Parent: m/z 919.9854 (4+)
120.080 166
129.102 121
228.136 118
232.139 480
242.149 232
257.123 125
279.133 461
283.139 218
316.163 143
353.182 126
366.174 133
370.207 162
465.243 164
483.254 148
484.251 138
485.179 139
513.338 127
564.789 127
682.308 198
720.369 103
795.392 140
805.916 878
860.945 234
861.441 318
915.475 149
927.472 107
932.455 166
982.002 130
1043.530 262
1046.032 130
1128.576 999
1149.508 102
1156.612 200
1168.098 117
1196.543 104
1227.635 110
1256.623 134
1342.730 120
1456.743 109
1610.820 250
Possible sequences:
1) KTLGLTGDEQISVGGLQQLQPGQTVPVHITYADGR 0.90
Modifications: none
Molecular formula: C160H262N46O53
Precursor error: -2.6 ppm
Share of listed intensity explained: 74%
Bond coverage: 13 of 34
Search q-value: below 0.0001
Order not fixed by the main ion series: K1-L5, T6-E9, S12-V13, L16-Q20, P21-T24, P26-V27, T30-D33, G34-R35
Fragment annotation:
120.080 166 unknown
129.102 121 unknown
228.136 118 unknown
232.139 480 y(2)
242.149 232 internal QI
257.123 125 internal QQ
279.133 461 unknown
283.139 218 internal QPG
316.163 143 unknown
353.182 126 unknown
366.174 133 unknown
370.207 162 internal LQQ
465.243 164 unknown
483.254 148 internal PGQTV
484.251 138 unknown
485.179 139 unknown
513.338 127 b(5)
564.789 127 y(10)++
682.308 198 y(6)
720.369 103 b(15)-NH3++
795.392 140 y(7)
805.916 878 y(15)++
860.945 234 y(16)-H2O++
861.441 318 y(16)-NH3++
915.475 149 b(9)
927.472 107 unknown
932.455 166 y(8)
982.002 130 y(18)-NH3++
1043.530 262 b(10)
1046.032 130 y(19)-NH3++
1128.576 999 y(10)
1149.508 102 unknown
1156.612 200 b(11)
1168.098 117 y(22)++
1196.543 104 unknown
1227.635 110 y(11)
1256.623 134 unknown
1342.730 120 b(13)
1456.743 109 b(15)
1610.820 250 y(15)

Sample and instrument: Peptides were produced with trypsin as the protease. Instrument = Q Exactive; fragmentation = HCD.